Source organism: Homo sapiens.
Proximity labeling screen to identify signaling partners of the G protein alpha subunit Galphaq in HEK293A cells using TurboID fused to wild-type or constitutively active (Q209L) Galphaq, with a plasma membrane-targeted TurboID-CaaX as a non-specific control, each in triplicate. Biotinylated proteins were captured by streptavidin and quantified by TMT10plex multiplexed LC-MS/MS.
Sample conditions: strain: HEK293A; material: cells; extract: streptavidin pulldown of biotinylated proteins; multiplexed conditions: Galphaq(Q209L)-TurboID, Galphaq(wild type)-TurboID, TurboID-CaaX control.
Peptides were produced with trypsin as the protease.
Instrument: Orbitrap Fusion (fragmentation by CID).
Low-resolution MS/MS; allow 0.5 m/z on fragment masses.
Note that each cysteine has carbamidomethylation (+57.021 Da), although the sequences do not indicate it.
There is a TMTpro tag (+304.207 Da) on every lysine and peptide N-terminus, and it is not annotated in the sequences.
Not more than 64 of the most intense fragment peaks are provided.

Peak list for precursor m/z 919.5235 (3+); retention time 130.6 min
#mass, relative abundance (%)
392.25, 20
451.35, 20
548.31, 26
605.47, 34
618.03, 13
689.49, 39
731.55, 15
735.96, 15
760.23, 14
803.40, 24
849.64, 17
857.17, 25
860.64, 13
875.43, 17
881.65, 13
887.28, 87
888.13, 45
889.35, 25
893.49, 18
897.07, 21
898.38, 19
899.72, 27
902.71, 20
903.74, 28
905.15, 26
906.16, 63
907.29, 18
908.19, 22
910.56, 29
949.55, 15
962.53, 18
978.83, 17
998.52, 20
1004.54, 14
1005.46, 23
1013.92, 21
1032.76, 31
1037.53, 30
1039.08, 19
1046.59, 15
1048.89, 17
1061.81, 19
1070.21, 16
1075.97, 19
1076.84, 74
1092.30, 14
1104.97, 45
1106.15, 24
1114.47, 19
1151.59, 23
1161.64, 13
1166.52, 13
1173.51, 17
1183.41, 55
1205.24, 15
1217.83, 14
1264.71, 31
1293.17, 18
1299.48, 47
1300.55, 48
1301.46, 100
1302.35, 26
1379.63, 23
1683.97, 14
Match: SPQ[Deamidated]ISMSDIDLNLKGPK (confidence 95%)
Calculated mass: 2755.5612 Da | Mass error: -4.5 ppm | Backbone bonds with an ion: 11 of 16 | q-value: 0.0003 | From protein: Neuroblast differentiation-associated protein AHNAK (AHNAK, Q09666) | Position in protein: 4516-4532 | Protein's organism: Homo sapiens
Annotation: y1 at 451.35; y2 at 548.31; y3 at 605.47; y4 at 1037.53; y6 at 1264.71; y7^2 at 689.49; y9^2 at 803.40; y13^2 at 1013.92; y14^2 at 1070.21; y16^2 at 1183.41; b1 at 392.25; b4 at 731.55; b6 at 949.55; b8 at 1151.59; b10 at 1379.63; b13^2 at 860.64; b14^2 at 1076.84; b15^2 at 1104.97; y13-H2O^2 at 1004.54